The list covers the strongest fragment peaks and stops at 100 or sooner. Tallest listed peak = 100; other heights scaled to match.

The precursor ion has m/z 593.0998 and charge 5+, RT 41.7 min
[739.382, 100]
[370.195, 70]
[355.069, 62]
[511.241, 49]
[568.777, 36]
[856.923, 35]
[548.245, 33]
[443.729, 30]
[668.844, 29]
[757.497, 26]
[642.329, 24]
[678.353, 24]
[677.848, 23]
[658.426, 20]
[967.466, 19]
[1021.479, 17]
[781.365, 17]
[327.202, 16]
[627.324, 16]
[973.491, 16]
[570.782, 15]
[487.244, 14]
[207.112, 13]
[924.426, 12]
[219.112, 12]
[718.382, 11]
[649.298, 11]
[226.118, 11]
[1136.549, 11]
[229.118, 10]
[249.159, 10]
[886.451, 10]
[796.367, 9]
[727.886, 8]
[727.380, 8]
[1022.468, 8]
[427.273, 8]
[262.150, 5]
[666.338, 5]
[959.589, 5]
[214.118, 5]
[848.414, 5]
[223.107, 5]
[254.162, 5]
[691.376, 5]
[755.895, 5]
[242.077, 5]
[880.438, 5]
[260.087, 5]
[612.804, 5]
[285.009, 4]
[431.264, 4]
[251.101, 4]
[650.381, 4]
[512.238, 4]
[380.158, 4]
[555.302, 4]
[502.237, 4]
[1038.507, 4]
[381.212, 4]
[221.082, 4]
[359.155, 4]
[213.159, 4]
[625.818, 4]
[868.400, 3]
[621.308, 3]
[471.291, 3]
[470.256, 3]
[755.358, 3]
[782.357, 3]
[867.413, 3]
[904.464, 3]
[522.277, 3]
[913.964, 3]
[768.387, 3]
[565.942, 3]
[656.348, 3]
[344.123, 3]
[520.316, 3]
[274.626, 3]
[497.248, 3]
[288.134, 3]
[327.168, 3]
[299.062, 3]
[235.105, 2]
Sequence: RPPGNKPDMFLTVGSDIYSFPSGHVSR (near certain)
Modified residues: none
Elemental formula: C132H201N37O39S
Precursor error: +0.8 ppm
Explained intensity: 55%
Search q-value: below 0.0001
From protein: Phosphatidic acid phosphatase type 2/haloperoxidase domain-containing protein (NEZAVI_LOCUS1604, A0A9P0H2P7)
Taxon: Nezara viridula
Measured neutral mass: 2960.463 Da
Peak identities:
262.150: y2
555.302: y5
642.329: y6
739.382: y7
370.195: y7^2+
886.451: y8
443.729: y8^2+
973.491: y9
487.244: y9^2+
1136.549: y10
568.777: y10^2+
254.162: b2
522.277: b5
497.248: b9^2+
570.782: b10^2+
627.324: b11^2+
677.848: b12^2+
727.380: b13^2+
755.895: b14^2+
856.923: b16^2+
1038.507: b19^2+
668.844: b12-H2O^2+
718.382: b13-H2O^2+
848.414: b16-NH3^2+
904.464: b17-H2O^2+
207.112: internal SF-CO
223.107: internal YS-CO
229.118: internal DI
235.105: internal SF
242.077: internal GSD-H2O
251.101: internal YS
260.087: internal GSD
359.155: internal VGSD
678.353: b12^2+ isotope
727.886: b13^2+ isotope

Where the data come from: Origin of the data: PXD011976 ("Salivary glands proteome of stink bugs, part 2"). Sampled organism(s): Nezara viridula. The sample: material: salivary glands; sex and stage: mature female; extract: soluble protein extract, trypsin digest. Proteins were cut into peptides with trypsin. Instrument = Q Exactive Plus.